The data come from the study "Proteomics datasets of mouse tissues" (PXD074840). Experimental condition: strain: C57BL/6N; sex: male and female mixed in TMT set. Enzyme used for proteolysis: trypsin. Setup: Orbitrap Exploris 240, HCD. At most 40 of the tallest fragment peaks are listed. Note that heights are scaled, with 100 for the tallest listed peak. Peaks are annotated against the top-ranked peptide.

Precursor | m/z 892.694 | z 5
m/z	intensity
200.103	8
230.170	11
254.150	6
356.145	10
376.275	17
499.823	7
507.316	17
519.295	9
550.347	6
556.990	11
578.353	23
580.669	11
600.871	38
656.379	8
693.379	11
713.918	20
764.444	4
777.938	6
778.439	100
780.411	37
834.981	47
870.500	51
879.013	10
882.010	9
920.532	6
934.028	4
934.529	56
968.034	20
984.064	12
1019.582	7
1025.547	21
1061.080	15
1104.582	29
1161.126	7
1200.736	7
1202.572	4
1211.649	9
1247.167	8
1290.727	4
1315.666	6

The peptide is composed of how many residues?
Number of residues: 34.

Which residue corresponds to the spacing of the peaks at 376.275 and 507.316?
The observed gap, 131.041, agrees with the residue mass of methionine (M), 131.040.

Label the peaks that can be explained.
y1 = 376.275; y2 = 507.316; y3 = 578.353; y4 = 693.379; y5 = 780.411; y10 = 1290.727; y12++ = 882.010; y14++ = 968.034; y15++ = 1025.547; y17++ = 1104.582; y18++ = 1161.126; y19++ = 1211.649; y20++ = 1247.167; b5++ = 499.823; b6++ = 550.347; b7 = 1200.736; b7++ = 600.871; b9++ = 713.918; b10++ = 778.439; b11++ = 834.981; b12++ = 870.500; b13++ = 934.529; b14++ = 984.064; b15++ = 1019.582; internal AQ = 200.103; internal PEE = 356.145; tag ion = 230.170

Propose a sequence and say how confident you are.
[+229.1629]-QSK[+229.1629]PVTTPEEIAQVATISAN[+0.9840]GDK[+229.1629]DIGNIISDAMK[+229.1629], 0.95

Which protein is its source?
60 kDa heat shock protein, mitochondrial (Hspd1, P63038), residues 158 to 191.